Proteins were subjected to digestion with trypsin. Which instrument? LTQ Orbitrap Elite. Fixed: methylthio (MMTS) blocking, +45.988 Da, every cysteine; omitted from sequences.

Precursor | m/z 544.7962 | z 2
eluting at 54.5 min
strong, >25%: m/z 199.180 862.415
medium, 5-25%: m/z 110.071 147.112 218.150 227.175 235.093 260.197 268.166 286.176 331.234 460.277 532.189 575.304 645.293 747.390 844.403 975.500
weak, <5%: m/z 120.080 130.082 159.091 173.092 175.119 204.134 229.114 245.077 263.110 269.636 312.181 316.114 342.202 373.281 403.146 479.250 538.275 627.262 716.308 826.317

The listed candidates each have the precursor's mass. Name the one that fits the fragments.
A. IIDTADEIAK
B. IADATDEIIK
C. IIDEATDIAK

Candidate A: IIDTADEIAK.

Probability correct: 99%
Identified fragments: y1 = 147.112, internal TA = 173.092, a2 = 199.180, y2 = 218.150, b2 = 227.175, internal DE = 245.077, internal ADE = 316.114, y3 = 331.234, b3 = 342.202, internal DTAD = 403.146, y4 = 460.277, y9-H2O²⁺ = 479.250, y5 = 575.304, y7 = 747.390, y8-H2O = 844.403, y8 = 862.415, y9 = 975.500